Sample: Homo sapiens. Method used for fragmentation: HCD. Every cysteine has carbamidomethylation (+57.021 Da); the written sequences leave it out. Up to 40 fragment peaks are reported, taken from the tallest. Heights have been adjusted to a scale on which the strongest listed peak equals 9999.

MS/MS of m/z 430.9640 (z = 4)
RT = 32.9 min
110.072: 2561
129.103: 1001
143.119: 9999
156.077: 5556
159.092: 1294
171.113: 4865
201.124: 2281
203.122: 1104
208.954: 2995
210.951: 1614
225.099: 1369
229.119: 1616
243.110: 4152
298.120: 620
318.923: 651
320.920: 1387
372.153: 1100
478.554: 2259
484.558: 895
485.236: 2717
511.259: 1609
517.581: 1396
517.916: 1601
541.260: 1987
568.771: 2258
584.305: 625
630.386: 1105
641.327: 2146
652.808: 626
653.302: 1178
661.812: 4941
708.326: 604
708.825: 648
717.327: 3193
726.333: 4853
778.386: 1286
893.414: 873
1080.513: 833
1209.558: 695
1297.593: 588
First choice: VAVEWDKDHGVLESH (99%)
Modified residues: none | Calculated monoisotopic mass: 1719.8216 Da | Mass error: +3.0 ppm | Cleavages seen: 14 of 14 | Neutral mass: 1719.827 Da
Fragment annotation: 110.072 is Imm-H, 143.119 is a2, 156.077 is y1, 159.092 is Imm-W, 171.113 is b2, 201.124 is int. VE-CO, 225.099 is y2-H2O, 229.119 is int. VE, 243.110 is y2, 372.153 is y3, 484.558 is y12 3+, 485.236 is y4, 511.259 is y9 2+, 517.581 is y13 3+, 517.916 is y13 3+ isotope, 541.260 is y14 3+, 568.771 is y10 2+, 584.305 is y5, 641.327 is y6, 652.808 is y11-H2O 2+, 653.302 is y11-NH3 2+, 661.812 is y11 2+, 717.327 is y12-H2O 2+, 726.333 is y12 2+, 778.386 is y7, 893.414 is y8, 1080.513 is b9